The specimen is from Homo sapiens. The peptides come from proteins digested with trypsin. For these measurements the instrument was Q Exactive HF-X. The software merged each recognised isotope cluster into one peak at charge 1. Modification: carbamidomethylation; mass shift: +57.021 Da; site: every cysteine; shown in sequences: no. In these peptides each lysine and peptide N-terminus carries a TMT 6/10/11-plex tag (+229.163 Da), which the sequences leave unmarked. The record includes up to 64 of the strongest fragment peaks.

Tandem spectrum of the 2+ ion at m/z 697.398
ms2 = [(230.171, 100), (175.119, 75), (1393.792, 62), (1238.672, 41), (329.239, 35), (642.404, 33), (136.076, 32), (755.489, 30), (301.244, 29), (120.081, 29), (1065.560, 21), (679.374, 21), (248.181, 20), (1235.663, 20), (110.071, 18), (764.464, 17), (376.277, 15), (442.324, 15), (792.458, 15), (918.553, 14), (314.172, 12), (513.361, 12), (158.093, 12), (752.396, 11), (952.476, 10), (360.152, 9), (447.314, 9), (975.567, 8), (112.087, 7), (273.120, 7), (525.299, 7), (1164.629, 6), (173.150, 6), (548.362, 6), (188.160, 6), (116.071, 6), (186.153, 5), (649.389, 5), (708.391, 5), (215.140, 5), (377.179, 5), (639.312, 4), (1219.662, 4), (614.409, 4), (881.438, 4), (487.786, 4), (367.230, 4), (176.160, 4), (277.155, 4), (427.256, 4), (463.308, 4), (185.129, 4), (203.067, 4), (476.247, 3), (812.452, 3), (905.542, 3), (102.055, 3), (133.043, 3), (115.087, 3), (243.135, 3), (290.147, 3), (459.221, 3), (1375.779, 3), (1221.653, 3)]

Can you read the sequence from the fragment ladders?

Charge 2+ and m/z 697.398 put the neutral mass of the precursor at 1392.781 Da.

y-ion series, C-terminus onward, starting at 19.018 (water plus a proton):
y1 175.119: +156.101 = R
y2 290.147: +115.028 = D
y3 377.179: +87.032 = S
y4 476.247: +99.068 = V
y5 639.312: +163.065 = Y
y6 752.396: +113.084 = L/I
y7 881.438: +129.042 = E
y8 952.476: +71.038 = A
y9 1065.560: +113.084 = L/I
Subtract the last y ion from the whole peptide (MH+): 328.23 = V with the terminal +229.16

b ladder, read from the N-terminal end, beginning with a proton (1.007):
b1 329.239: +328.232 = V with the terminal +229.16
b2 442.324: +113.085 = L/I
b3 513.361: +71.037 = A
b4 642.404: +129.043 = E
b5 755.489: +113.085 = L/I
b6 918.553: +163.064 = Y

The peptide assignment is VLAELYVSDR, for which the calculated mass is 1392.782 Da. Note that the steps do not separate L from I.

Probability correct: 0.99
Labelled peaks: 102.06 [immonium E] | 112.09 [immonium R-NH3] | 136.08 [immonium Y] | 158.09 [y1-NH3+] | 175.12 [y1+] | 185.13 [int(LA)] | 203.07 [int(SD)] | 215.14 [int(EL-CO)] | 230.17 [whole tag] | 243.14 [int(EL)] | 273.12 [y2-NH3+] | 277.16 [int(LY)] | 290.15 [y2+] | 301.24 [a1+] | 314.17 [int(LAE)] | 329.24 [b1+] | 360.15 [y3-NH3+] | 377.18 [y3+] | 427.26 [int(LAEL)] | 442.32 [b2+] | 459.22 [y4-NH3+] | 476.25 [y4+] | 513.36 [b3+] | 614.41 [a4+] | 639.31 [y5+] | 642.40 [b4+] | 752.40 [y6+] | 755.49 [b5+] | 881.44 [y7+] | 918.55 [b6+] | 952.48 [y8+] | 1065.56 [y9+] | 1393.79 [p+]